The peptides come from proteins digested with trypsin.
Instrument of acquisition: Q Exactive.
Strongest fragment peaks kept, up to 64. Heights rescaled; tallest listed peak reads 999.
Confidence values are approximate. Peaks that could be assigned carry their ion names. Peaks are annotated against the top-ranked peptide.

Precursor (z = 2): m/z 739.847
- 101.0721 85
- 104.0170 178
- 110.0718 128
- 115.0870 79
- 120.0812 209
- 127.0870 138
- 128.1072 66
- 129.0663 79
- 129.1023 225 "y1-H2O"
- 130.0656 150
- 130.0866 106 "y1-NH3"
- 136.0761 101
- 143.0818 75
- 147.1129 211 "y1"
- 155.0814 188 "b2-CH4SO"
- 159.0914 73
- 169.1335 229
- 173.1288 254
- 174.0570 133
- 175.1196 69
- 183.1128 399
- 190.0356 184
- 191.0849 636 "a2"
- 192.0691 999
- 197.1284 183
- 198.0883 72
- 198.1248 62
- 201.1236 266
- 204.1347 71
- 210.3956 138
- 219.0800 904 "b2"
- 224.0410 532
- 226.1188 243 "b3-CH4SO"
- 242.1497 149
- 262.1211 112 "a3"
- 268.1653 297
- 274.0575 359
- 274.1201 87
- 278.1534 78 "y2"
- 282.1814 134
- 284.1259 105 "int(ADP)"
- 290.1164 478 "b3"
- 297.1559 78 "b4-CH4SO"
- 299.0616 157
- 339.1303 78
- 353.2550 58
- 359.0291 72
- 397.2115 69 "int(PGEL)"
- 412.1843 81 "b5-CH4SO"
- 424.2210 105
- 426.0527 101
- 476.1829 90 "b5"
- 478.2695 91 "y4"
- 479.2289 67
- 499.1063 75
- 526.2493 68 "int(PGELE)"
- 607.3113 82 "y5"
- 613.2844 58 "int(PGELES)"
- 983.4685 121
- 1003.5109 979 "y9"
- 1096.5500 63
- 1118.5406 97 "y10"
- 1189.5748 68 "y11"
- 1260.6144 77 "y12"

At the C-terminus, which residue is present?
It is lysine (K).

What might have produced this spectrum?
M[Oxidation]AAADPGELESIMK
Certainty: 99%
Other contenders: nothing close